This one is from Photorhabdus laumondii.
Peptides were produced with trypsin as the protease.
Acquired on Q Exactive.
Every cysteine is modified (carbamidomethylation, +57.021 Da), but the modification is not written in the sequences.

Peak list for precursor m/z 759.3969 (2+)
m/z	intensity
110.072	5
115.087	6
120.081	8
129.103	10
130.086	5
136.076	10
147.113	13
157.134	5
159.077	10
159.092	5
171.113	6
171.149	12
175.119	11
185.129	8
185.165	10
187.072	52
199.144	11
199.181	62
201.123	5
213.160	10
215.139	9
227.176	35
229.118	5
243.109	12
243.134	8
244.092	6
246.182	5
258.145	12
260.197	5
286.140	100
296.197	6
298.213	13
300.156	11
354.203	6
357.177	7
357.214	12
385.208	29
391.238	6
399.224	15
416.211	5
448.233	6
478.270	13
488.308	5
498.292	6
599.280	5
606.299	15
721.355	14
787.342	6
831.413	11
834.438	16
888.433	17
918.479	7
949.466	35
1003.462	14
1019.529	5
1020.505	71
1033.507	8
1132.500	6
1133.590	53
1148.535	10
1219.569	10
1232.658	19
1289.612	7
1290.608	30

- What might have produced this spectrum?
  * GEVVLADINESMLK [99%]

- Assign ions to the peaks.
  129.10 -> y1-H2O; 130.09 -> y1-NH3; 147.11 -> y1; 157.13 -> internal LA-CO; 159.08 -> a2; 171.15 -> internal VV-CO; 185.13 -> internal LA; 185.17 -> internal VL-CO; 187.07 -> b2; 199.14 -> internal VV; 201.12 -> internal EV-CO; 213.16 -> internal VL; 229.12 -> internal EV; 244.09 -> internal NE; 258.15 -> a3; 260.20 -> y2; 286.14 -> b3; 300.16 -> internal LAD; 357.18 -> internal INE; 357.21 -> a4; 385.21 -> b4; 391.24 -> y3; 399.22 -> internal VLAD; 478.27 -> y4; 498.29 -> b5; 721.36 -> y6; 834.44 -> y7; 949.47 -> y8; 1020.51 -> y9; 1133.59 -> y10; 1232.66 -> y11

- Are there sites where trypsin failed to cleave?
  No site was missed.